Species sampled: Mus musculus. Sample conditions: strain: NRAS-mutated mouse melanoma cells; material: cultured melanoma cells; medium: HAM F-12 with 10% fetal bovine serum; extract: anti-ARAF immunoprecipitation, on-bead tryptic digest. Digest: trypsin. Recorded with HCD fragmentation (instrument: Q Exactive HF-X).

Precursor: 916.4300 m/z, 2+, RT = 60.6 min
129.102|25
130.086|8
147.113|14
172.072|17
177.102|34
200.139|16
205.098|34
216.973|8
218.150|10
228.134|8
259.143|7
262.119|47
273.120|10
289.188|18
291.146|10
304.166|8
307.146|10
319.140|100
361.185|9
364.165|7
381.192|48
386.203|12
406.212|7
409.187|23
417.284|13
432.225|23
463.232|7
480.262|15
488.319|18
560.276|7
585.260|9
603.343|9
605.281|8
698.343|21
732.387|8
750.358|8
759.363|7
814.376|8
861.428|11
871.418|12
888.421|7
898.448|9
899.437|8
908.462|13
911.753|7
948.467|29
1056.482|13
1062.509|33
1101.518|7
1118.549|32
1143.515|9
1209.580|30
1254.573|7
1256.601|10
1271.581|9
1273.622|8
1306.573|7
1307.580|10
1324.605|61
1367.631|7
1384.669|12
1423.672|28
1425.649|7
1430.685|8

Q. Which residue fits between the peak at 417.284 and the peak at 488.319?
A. For a gap of 71.035, the match is alanine (A), with residue mass 71.037.

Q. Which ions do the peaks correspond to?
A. y1-H2O at 129.102; y1-NH3 at 130.086; y1 at 147.113; a2 at 177.102; y2-H2O at 200.139; b2 at 205.098; y2 at 218.150; b3 at 262.119; y3 at 289.188; int GFV at 304.166; a4 at 381.192; int DAKA at 386.203; b4 at 409.187; y4 at 417.284; y5 at 488.319; y6 at 603.343; y7 at 732.387; y8 at 861.428; y9 at 948.467; y10 at 1062.509; y11 at 1209.580; y12-NH3 at 1307.580; y12 at 1324.605; y13 at 1423.672

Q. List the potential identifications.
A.
1) GFGFVDFNSEEDAKAAK (secure, 99%)